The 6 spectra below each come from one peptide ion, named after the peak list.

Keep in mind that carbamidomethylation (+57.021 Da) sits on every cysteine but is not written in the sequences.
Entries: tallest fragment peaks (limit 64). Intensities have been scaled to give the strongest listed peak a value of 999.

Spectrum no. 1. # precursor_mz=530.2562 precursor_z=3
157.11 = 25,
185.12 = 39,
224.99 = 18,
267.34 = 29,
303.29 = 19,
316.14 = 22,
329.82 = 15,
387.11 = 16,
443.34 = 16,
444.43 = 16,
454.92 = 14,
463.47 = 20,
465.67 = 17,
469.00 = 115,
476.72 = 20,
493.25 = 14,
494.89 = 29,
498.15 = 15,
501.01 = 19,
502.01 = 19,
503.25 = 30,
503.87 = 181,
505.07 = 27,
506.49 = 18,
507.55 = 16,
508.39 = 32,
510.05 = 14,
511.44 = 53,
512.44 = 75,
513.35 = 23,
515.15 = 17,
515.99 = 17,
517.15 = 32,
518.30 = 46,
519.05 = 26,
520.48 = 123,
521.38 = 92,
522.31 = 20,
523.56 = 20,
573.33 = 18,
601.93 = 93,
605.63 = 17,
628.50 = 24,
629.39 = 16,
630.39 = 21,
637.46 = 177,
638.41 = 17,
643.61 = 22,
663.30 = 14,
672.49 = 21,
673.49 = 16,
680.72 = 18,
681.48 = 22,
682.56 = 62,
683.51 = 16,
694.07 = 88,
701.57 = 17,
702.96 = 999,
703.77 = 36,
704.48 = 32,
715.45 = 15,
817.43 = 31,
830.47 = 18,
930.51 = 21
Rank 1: AIMAYLHANGEDQR
Certainty: confident
Observed mass: 1587.747 Da
Labelled peaks:
157.11 = 25 n/a,
185.12 = 39 b2+,
224.99 = 18 n/a,
267.34 = 29 n/a,
303.29 = 19 n/a,
316.14 = 22 b3+,
329.82 = 15 n/a,
387.11 = 16 n/a,
443.34 = 16 n/a,
444.43 = 16 n/a,
454.92 = 14 n/a,
463.47 = 20 n/a,
465.67 = 17 n/a,
469.00 = 115 y12+++,
476.72 = 20 n/a,
493.25 = 14 n/a,
494.89 = 29 n/a,
498.15 = 15 n/a,
501.01 = 19 n/a,
502.01 = 19 n/a,
503.25 = 30 n/a,
503.87 = 181 n/a,
505.07 = 27 n/a,
506.49 = 18 n/a,
507.55 = 16 n/a,
508.39 = 32 n/a,
510.05 = 14 n/a,
511.44 = 53 n/a,
512.44 = 75 n/a,
513.35 = 23 n/a,
515.15 = 17 n/a,
515.99 = 17 n/a,
517.15 = 32 n/a,
518.30 = 46 n/a,
519.05 = 26 n/a,
520.48 = 123 y9++,
521.38 = 92 n/a,
522.31 = 20 n/a,
523.56 = 20 n/a,
573.33 = 18 n/a,
601.93 = 93 y10++,
605.63 = 17 n/a,
628.50 = 24 n/a,
629.39 = 16 n/a,
630.39 = 21 n/a,
637.46 = 177 y11++,
638.41 = 17 n/a,
643.61 = 22 n/a,
663.30 = 14 n/a,
672.49 = 21 n/a,
673.49 = 16 n/a,
680.72 = 18 n/a,
681.48 = 22 n/a,
682.56 = 62 n/a,
683.51 = 16 n/a,
694.07 = 88 y12-H2O++,
701.57 = 17 n/a,
702.96 = 999 y12++,
703.77 = 36 n/a,
704.48 = 32 n/a,
715.45 = 15 n/a,
817.43 = 31 n/a,
830.47 = 18 n/a,
930.51 = 21 n/a

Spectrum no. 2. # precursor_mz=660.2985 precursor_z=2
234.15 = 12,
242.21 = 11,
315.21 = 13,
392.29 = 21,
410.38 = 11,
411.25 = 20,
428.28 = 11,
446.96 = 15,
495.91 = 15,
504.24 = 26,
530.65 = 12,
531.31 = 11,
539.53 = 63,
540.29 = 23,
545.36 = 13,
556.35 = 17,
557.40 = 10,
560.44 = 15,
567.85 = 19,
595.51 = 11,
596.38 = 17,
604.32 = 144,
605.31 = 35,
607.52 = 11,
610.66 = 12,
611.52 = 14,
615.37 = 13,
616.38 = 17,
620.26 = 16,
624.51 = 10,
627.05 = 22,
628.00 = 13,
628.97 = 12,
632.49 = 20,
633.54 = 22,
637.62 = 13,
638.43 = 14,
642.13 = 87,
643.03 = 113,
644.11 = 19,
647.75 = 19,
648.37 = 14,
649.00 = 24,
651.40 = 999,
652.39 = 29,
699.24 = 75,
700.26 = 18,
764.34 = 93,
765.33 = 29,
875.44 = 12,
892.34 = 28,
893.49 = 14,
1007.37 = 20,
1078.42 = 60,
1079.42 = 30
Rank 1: QIADQCPDSASK
Certainty: confident
Observed mass: 1318.582 Da
Labelled peaks:
234.15 = 12 n/a,
242.21 = 11 n/a,
315.21 = 13 n/a,
392.29 = 21 y4+,
410.38 = 11 n/a,
411.25 = 20 b4-NH3+,
428.28 = 11 n/a,
446.96 = 15 n/a,
495.91 = 15 n/a,
504.24 = 26 y9++,
530.65 = 12 n/a,
531.31 = 11 n/a,
539.53 = 63 n/a,
540.29 = 23 n/a,
545.36 = 13 n/a,
556.35 = 17 n/a,
557.40 = 10 n/a,
560.44 = 15 n/a,
567.85 = 19 n/a,
595.51 = 11 n/a,
596.38 = 17 n/a,
604.32 = 144 y6+,
605.31 = 35 y6+ iso1,
607.52 = 11 n/a,
610.66 = 12 n/a,
611.52 = 14 n/a,
615.37 = 13 n/a,
616.38 = 17 n/a,
620.26 = 16 n/a,
624.51 = 10 n/a,
627.05 = 22 n/a,
628.00 = 13 n/a,
628.97 = 12 n/a,
632.49 = 20 n/a,
633.54 = 22 n/a,
637.62 = 13 n/a,
638.43 = 14 n/a,
642.13 = 87 n/a,
643.03 = 113 n/a,
644.11 = 19 n/a,
647.75 = 19 n/a,
648.37 = 14 n/a,
649.00 = 24 n/a,
651.40 = 999 p-H2O++,
652.39 = 29 n/a,
699.24 = 75 b6-NH3+,
700.26 = 18 b6-NH3+ iso1,
764.34 = 93 y7+,
765.33 = 29 y7+ iso1,
875.44 = 12 n/a,
892.34 = 28 y8+,
893.49 = 14 y8+ iso1,
1007.37 = 20 y9+,
1078.42 = 60 y10+,
1079.42 = 30 y10+ iso1

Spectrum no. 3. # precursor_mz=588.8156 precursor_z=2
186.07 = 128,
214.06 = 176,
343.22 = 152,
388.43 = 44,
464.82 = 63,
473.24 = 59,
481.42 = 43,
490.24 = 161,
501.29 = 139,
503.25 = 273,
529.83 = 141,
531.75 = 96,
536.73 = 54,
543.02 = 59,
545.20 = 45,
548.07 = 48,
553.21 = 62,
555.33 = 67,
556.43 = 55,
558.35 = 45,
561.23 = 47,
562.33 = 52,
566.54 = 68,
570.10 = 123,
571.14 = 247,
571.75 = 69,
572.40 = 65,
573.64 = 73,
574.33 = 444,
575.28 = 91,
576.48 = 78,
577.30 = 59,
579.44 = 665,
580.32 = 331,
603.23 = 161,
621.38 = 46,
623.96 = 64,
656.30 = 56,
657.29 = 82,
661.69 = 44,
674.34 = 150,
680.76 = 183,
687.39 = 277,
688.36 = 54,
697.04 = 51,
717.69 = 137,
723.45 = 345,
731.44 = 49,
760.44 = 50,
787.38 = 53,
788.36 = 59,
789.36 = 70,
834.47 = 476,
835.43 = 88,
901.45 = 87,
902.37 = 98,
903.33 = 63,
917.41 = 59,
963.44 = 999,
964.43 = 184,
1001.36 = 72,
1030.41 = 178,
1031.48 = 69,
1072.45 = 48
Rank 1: NVEFLADQLK
Certainty: confident
Observed mass: 1175.617 Da
Labelled peaks:
186.07 = 128 a2+,
214.06 = 176 b2+,
343.22 = 152 b3+,
388.43 = 44 n/a,
464.82 = 63 n/a,
473.24 = 59 n/a,
481.42 = 43 n/a,
490.24 = 161 b4+,
501.29 = 139 n/a,
503.25 = 273 y4+,
529.83 = 141 n/a,
531.75 = 96 y9++,
536.73 = 54 n/a,
543.02 = 59 n/a,
545.20 = 45 n/a,
548.07 = 48 n/a,
553.21 = 62 n/a,
555.33 = 67 n/a,
556.43 = 55 n/a,
558.35 = 45 n/a,
561.23 = 47 n/a,
562.33 = 52 n/a,
566.54 = 68 n/a,
570.10 = 123 n/a,
571.14 = 247 n/a,
571.75 = 69 n/a,
572.40 = 65 n/a,
573.64 = 73 n/a,
574.33 = 444 y5+,
575.28 = 91 y5+ iso1,
576.48 = 78 n/a,
577.30 = 59 n/a,
579.44 = 665 p-H2O++,
580.32 = 331 n/a,
603.23 = 161 b5+,
621.38 = 46 n/a,
623.96 = 64 n/a,
656.30 = 56 b6-H2O+,
657.29 = 82 b6-NH3+,
661.69 = 44 n/a,
674.34 = 150 b6+,
680.76 = 183 n/a,
687.39 = 277 y6+,
688.36 = 54 y6+ iso1,
697.04 = 51 n/a,
717.69 = 137 n/a,
723.45 = 345 n/a,
731.44 = 49 n/a,
760.44 = 50 n/a,
787.38 = 53 n/a,
788.36 = 59 n/a,
789.36 = 70 b7+,
834.47 = 476 y7+,
835.43 = 88 y7+ iso1,
901.45 = 87 n/a,
902.37 = 98 n/a,
903.33 = 63 n/a,
917.41 = 59 b8+,
963.44 = 999 y8+,
964.43 = 184 y8+ iso1,
1001.36 = 72 n/a,
1030.41 = 178 b9+,
1031.48 = 69 b9+ iso1,
1072.45 = 48 n/a

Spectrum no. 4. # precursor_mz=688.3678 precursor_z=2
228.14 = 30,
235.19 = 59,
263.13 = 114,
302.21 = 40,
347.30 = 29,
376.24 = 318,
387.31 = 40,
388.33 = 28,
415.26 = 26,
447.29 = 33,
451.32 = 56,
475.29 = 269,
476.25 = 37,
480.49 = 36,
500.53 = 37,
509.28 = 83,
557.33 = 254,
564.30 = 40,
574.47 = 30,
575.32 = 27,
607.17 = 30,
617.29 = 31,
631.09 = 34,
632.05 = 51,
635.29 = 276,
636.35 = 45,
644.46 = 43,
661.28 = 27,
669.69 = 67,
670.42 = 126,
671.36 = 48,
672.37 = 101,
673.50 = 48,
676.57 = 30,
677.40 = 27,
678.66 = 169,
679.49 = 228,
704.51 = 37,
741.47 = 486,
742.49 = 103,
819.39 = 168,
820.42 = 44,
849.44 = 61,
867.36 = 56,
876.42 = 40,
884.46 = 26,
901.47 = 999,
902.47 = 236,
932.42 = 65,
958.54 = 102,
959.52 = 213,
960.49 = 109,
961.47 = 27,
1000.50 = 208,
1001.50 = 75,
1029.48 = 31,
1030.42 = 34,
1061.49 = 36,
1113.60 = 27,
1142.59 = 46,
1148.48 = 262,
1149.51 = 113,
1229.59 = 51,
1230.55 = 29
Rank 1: DFLVCPSPILSK
Certainty: confident
Observed mass: 1374.721 Da
Labelled peaks:
228.14 = 30 n/a,
235.19 = 59 a2+,
263.13 = 114 b2+,
302.21 = 40 n/a,
347.30 = 29 y3+,
376.24 = 318 b3+,
387.31 = 40 n/a,
388.33 = 28 n/a,
415.26 = 26 n/a,
447.29 = 33 a4+,
451.32 = 56 y8++,
475.29 = 269 b4+,
476.25 = 37 b4+ iso1,
480.49 = 36 n/a,
500.53 = 37 n/a,
509.28 = 83 n/a,
557.33 = 254 y5+,
564.30 = 40 n/a,
574.47 = 30 n/a,
575.32 = 27 n/a,
607.17 = 30 n/a,
617.29 = 31 b5-H2O+,
631.09 = 34 n/a,
632.05 = 51 n/a,
635.29 = 276 b5+,
636.35 = 45 b5+ iso1,
644.46 = 43 y6+,
661.28 = 27 n/a,
669.69 = 67 n/a,
670.42 = 126 n/a,
671.36 = 48 n/a,
672.37 = 101 n/a,
673.50 = 48 n/a,
676.57 = 30 n/a,
677.40 = 27 n/a,
678.66 = 169 n/a,
679.49 = 228 p-H2O++,
704.51 = 37 n/a,
741.47 = 486 y7+,
742.49 = 103 y7+ iso1,
819.39 = 168 b7+,
820.42 = 44 b7+ iso1,
849.44 = 61 n/a,
867.36 = 56 n/a,
876.42 = 40 n/a,
884.46 = 26 y8-NH3+,
901.47 = 999 y8+,
902.47 = 236 y8+ iso1,
932.42 = 65 n/a,
958.54 = 102 n/a,
959.52 = 213 n/a,
960.49 = 109 n/a,
961.47 = 27 n/a,
1000.50 = 208 y9+,
1001.50 = 75 n/a,
1029.48 = 31 b9+,
1030.42 = 34 n/a,
1061.49 = 36 n/a,
1113.60 = 27 y10+,
1142.59 = 46 b10+,
1148.48 = 262 n/a,
1149.51 = 113 n/a,
1229.59 = 51 b11+,
1230.55 = 29 b11+ iso1

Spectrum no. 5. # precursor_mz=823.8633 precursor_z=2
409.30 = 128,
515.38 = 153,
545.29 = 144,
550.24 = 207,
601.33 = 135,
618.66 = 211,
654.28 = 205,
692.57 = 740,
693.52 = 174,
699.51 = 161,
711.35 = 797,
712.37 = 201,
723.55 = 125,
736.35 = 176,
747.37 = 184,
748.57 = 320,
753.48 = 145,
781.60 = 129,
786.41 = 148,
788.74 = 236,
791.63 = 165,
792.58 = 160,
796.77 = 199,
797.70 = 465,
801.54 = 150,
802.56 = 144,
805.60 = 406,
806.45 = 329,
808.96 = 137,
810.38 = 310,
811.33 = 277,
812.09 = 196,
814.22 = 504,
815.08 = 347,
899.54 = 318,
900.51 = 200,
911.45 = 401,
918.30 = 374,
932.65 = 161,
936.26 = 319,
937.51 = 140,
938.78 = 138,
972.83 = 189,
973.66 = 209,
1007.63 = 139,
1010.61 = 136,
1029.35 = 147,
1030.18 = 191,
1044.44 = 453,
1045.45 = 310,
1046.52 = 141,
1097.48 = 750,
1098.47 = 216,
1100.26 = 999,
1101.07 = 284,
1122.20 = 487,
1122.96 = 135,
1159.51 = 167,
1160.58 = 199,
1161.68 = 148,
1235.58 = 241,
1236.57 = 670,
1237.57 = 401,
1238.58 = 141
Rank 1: DGDYVWTVGSCLM(ox)K
Certainty: fairly confident
Observed mass: 1645.712 Da
Labelled peaks:
409.30 = 128 n/a,
515.38 = 153 n/a,
545.29 = 144 n/a,
550.24 = 207 b5+,
601.33 = 135 n/a,
618.66 = 211 n/a,
654.28 = 205 y5+,
692.57 = 740 n/a,
693.52 = 174 n/a,
699.51 = 161 n/a,
711.35 = 797 y6+,
712.37 = 201 y6+ iso1,
723.55 = 125 n/a,
736.35 = 176 b6+,
747.37 = 184 n/a,
748.57 = 320 n/a,
753.48 = 145 n/a,
781.60 = 129 n/a,
786.41 = 148 n/a,
788.74 = 236 n/a,
791.63 = 165 n/a,
792.58 = 160 n/a,
796.77 = 199 n/a,
797.70 = 465 n/a,
801.54 = 150 n/a,
802.56 = 144 n/a,
805.60 = 406 n/a,
806.45 = 329 n/a,
808.96 = 137 n/a,
810.38 = 310 y7+,
811.33 = 277 n/a,
812.09 = 196 n/a,
814.22 = 504 n/a,
815.08 = 347 n/a,
899.54 = 318 n/a,
900.51 = 200 n/a,
911.45 = 401 y8+,
918.30 = 374 n/a,
932.65 = 161 n/a,
936.26 = 319 b8+,
937.51 = 140 n/a,
938.78 = 138 n/a,
972.83 = 189 n/a,
973.66 = 209 n/a,
1007.63 = 139 n/a,
1010.61 = 136 n/a,
1029.35 = 147 n/a,
1030.18 = 191 n/a,
1044.44 = 453 n/a,
1045.45 = 310 n/a,
1046.52 = 141 n/a,
1097.48 = 750 y9+,
1098.47 = 216 y9+ iso1,
1100.26 = 999 n/a,
1101.07 = 284 n/a,
1122.20 = 487 n/a,
1122.96 = 135 n/a,
1159.51 = 167 n/a,
1160.58 = 199 n/a,
1161.68 = 148 n/a,
1235.58 = 241 n/a,
1236.57 = 670 n/a,
1237.57 = 401 n/a,
1238.58 = 141 n/a

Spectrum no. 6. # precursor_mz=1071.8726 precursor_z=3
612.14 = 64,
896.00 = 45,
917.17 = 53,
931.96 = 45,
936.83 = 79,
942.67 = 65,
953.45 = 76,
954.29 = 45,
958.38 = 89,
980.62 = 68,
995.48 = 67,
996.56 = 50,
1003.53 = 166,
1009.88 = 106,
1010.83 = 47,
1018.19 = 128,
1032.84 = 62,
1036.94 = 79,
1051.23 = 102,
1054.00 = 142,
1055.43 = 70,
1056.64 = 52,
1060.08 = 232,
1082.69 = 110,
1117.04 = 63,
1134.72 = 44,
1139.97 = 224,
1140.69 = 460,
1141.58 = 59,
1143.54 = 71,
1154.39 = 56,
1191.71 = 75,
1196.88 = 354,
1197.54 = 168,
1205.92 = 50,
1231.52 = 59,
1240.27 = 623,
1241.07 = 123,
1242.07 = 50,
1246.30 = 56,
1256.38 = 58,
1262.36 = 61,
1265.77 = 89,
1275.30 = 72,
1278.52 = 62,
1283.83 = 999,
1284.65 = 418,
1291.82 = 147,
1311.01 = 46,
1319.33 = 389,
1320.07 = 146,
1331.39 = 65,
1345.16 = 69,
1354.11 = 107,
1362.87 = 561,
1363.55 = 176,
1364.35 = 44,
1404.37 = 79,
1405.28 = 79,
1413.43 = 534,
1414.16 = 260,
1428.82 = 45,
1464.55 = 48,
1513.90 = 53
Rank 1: TSSITSASSLDEDEAQTVIGHLQEELIALR
Certainty: fairly confident
Observed mass: 3212.596 Da
Labelled peaks:
612.14 = 64 n/a,
896.00 = 45 y16++,
917.17 = 53 n/a,
931.96 = 45 n/a,
936.83 = 79 n/a,
942.67 = 65 n/a,
953.45 = 76 y8-H2O+,
954.29 = 45 y8-H2O+ iso1,
958.38 = 89 n/a,
980.62 = 68 n/a,
995.48 = 67 n/a,
996.56 = 50 n/a,
1003.53 = 166 y28-H2O+++ or y28-NH3+++,
1009.88 = 106 n/a,
1010.83 = 47 n/a,
1018.19 = 128 y18++,
1032.84 = 62 n/a,
1036.94 = 79 n/a,
1051.23 = 102 n/a,
1054.00 = 142 n/a,
1055.43 = 70 n/a,
1056.64 = 52 n/a,
1060.08 = 232 n/a,
1082.69 = 110 y19++,
1117.04 = 63 n/a,
1134.72 = 44 n/a,
1139.97 = 224 y20++,
1140.69 = 460 n/a,
1141.58 = 59 n/a,
1143.54 = 71 n/a,
1154.39 = 56 n/a,
1191.71 = 75 n/a,
1196.88 = 354 y21++,
1197.54 = 168 n/a,
1205.92 = 50 n/a,
1231.52 = 59 n/a,
1240.27 = 623 y22++,
1241.07 = 123 n/a,
1242.07 = 50 n/a,
1246.30 = 56 n/a,
1256.38 = 58 n/a,
1262.36 = 61 n/a,
1265.77 = 89 n/a,
1275.30 = 72 n/a,
1278.52 = 62 n/a,
1283.83 = 999 y23++,
1284.65 = 418 n/a,
1291.82 = 147 n/a,
1311.01 = 46 n/a,
1319.33 = 389 y24++,
1320.07 = 146 n/a,
1331.39 = 65 n/a,
1345.16 = 69 n/a,
1354.11 = 107 y25-H2O++ or y25-NH3++,
1362.87 = 561 y25++,
1363.55 = 176 n/a,
1364.35 = 44 n/a,
1404.37 = 79 n/a,
1405.28 = 79 n/a,
1413.43 = 534 y26++,
1414.16 = 260 n/a,
1428.82 = 45 n/a,
1464.55 = 48 n/a,
1513.90 = 53 n/a

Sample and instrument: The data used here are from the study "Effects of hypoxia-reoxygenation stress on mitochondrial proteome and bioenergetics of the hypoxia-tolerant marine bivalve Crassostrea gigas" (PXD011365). The biological source of the sample is Magallana gigas. Protease: trypsin. Low-resolution MS/MS; allow 0.5 m/z on fragment masses.